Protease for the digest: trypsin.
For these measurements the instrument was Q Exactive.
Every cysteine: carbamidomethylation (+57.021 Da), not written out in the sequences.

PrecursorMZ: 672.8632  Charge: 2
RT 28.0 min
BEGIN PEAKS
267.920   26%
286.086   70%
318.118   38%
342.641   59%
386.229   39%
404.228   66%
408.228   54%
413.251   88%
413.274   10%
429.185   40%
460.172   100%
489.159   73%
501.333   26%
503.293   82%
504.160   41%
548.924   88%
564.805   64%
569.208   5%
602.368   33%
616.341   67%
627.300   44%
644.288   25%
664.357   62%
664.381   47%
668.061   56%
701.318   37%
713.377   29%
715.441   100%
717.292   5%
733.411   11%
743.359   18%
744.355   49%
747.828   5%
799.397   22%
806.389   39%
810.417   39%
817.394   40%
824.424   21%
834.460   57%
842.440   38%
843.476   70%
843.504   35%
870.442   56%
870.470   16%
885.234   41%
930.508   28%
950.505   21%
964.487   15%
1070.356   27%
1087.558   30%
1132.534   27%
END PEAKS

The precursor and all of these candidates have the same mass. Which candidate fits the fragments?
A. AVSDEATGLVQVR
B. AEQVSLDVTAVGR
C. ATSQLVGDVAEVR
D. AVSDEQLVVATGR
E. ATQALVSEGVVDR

Answer: D

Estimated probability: 0.99
Peak annotations: 404.228 is y4; 503.293 is y5; 602.368 is y6; 715.441 is y7; 843.504 is y8; 1087.558 is y10; 743.359 is b7; 842.440 is b8; 413.251 is y8-H2O 2+; 824.424 is b8-H2O; 664.357 is precursor-NH3 2+